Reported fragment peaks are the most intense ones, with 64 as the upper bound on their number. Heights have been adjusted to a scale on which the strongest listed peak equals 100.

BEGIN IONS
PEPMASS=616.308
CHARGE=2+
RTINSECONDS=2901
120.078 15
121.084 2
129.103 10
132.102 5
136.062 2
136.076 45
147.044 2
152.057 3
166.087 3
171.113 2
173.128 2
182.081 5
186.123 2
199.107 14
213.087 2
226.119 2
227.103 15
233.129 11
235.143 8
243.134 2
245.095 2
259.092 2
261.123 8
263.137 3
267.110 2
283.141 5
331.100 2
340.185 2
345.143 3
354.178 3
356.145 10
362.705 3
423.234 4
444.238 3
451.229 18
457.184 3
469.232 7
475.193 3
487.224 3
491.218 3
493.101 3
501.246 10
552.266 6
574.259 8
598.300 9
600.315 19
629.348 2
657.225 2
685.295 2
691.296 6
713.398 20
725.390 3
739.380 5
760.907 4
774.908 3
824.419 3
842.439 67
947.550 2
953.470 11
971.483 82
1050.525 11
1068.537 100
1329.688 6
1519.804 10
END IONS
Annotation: 182.08 -> y1 +Y, 345.14 -> y2 +Y, 501.25 -> y3 +R, 600.32 -> y4 +V, 713.40 -> y5 +I, 842.44 -> y6 +E, 971.48 -> y7 +E, 1068.54 -> y8 +P, 261.12 -> b2 +YP, 444.24 -> b7²⁺, 1050.53 -> b8 +Y, 953.47 -> y7-H2O, 233.13 -> a2, 199.11 -> internal PE-CO, 227.10 -> internal PE, 243.13 -> internal EI, 259.09 -> internal EE, 356.15 -> internal PEE, 469.23 -> internal PEEI, 136.08 -> imm Y
Interpretation: YPEEIVRYY
Estimated confidence: 0.99
Mods: none
Formula: C59H82N12O17
Theoretical neutral mass: 1230.5921 Da
Bonds covered: 8 of 8
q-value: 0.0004
Protein: Sperm-associated antigen 6 (SPAG6, O75602)
Protein positions: 481-489
Order taken from the database: none

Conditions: The sample derives from Homo sapiens. The sample: strain: C1R.B*35:01; material: B-lymphoblastoid cells; genotype: transfected with HLA-B*35:01; treatment: uninfected; extract: HLA class I peptides immunopurified with W6/32 antibody; fraction: pool 9. No protease was added before measurement. The instrument used was Q Exactive.